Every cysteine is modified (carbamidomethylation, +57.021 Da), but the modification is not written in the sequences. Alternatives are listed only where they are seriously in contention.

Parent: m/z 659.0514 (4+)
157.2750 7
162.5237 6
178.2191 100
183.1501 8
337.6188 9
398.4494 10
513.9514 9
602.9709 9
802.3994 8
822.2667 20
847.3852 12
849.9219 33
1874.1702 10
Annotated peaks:
849.9219	y15++
822.2667	b7
Interpretation: HSYCCGGLPTESPHSSVK[+114.0429]ASTTR
Conf.: 0.60
Measured neutral mass: 2632.176 Da

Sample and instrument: Organism(s): Homo sapiens. Experimental condition: strain: HEK293T; material: cells; genotype: mysterin ATPase mutant (K2426A/K2775A) overexpression; extract: K-ε-GG ubiquitin remnant peptide enrichment. Proteolysis was carried out with trypsin. Tandem mass spectra were obtained on Orbitrap Fusion Lumos by means of HCD fragmentation.